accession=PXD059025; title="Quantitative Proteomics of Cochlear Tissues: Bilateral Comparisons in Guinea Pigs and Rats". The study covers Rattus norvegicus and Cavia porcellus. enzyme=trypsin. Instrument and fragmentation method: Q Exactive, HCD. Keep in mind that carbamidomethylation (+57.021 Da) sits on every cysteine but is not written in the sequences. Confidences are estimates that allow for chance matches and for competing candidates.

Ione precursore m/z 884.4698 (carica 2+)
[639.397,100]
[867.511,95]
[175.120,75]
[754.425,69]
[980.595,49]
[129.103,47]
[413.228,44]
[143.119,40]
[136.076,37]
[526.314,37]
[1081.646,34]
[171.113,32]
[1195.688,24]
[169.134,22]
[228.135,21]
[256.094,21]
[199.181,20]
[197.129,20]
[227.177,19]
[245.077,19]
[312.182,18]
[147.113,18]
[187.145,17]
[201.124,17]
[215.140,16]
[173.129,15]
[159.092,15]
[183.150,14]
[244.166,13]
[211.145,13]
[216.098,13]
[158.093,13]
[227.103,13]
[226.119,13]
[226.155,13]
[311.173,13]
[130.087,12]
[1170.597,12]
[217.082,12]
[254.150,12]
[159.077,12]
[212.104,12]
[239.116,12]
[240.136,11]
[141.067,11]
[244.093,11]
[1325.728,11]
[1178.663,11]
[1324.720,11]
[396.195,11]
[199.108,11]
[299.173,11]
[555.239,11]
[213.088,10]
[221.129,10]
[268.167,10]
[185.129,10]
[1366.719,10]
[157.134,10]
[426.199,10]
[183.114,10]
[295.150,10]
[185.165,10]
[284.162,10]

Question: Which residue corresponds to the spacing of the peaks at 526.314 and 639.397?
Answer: A gap of 113.083 fits leucine or isoleucine (L/I), residue mass 113.084.

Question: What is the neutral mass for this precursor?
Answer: A neutral mass of 1766.925 Da follows from (m/z − 1.00728) × 2.

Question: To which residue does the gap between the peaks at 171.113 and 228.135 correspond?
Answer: Taking the difference yields 57.022, in agreement with glycine (G), residue mass 57.021.

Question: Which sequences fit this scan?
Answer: GLGTDENTIIDIITHR (near certain)

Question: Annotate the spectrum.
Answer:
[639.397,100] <y(5)>
[867.511,95] <y(7)>
[175.120,75] <y(1)>
[754.425,69] <y(6)>
[980.595,49] <y(8)>
[129.103,47] <unassigned>
[413.228,44] <y(3)>
[143.119,40] <a(2)>
[136.076,37] <unassigned>
[526.314,37] <y(4)>
[1081.646,34] <y(9)>
[171.113,32] <b(2)>
[1195.688,24] <y(10)>
[169.134,22] <unassigned>
[228.135,21] <b(3)>
[256.094,21] <unassigned>
[199.181,20] <int(II-CO)>
[197.129,20] <int(TI-H2O)>
[227.177,19] <int(II)>
[245.077,19] <int(DE)>
[312.182,18] <y(2)>
[147.113,18] <unassigned>
[187.145,17] <int(TI-CO)>
[201.124,17] <unassigned>
[215.140,16] <int(TI)>
[173.129,15] <unassigned>
[159.092,15] <unassigned>
[183.150,14] <unassigned>
[244.166,13] <unassigned>
[211.145,13] <unassigned>
[216.098,13] <int(NT)>
[158.093,13] <y(1)-NH3>
[227.103,13] <unassigned>
[226.119,13] <unassigned>
[226.155,13] <unassigned>
[311.173,13] <b(4)-H2O>
[130.087,12] <unassigned>
[1170.597,12] <unassigned>
[217.082,12] <int(TD)>
[254.150,12] <unassigned>
[159.077,12] <int(GT)>
[212.104,12] <unassigned>
[239.116,12] <int(TH)>
[240.136,11] <unassigned>
[141.067,11] <int(GT-H2O)>
[244.093,11] <int(EN)>
[1325.728,11] <y(11) M+1>
[1178.663,11] <y(10)-NH3>
[1324.720,11] <y(11)>
[396.195,11] <unassigned>
[199.108,11] <unassigned>
[299.173,11] <unassigned>
[555.239,11] <b(6)-H2O>
[213.088,10] <unassigned>
[221.129,10] <unassigned>
[268.167,10] <unassigned>
[185.129,10] <unassigned>
[1366.719,10] <unassigned>
[157.134,10] <unassigned>
[426.199,10] <b(5)-H2O>
[183.114,10] <unassigned>
[295.150,10] <y(2)-NH3>
[185.165,10] <unassigned>
[284.162,10] <unassigned>

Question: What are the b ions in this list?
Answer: b2 and b3.

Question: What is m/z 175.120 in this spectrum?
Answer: The peak at m/z 175.120 is the ion y(1), which here means the last residue (R), charge 1+.

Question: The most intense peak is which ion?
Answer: m/z 639.397: y(5), the last 5 residues (IITHR), charge 1+.

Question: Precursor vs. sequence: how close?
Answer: Since the calculated m/z is 884.4654, the error works out to +5.0 ppm.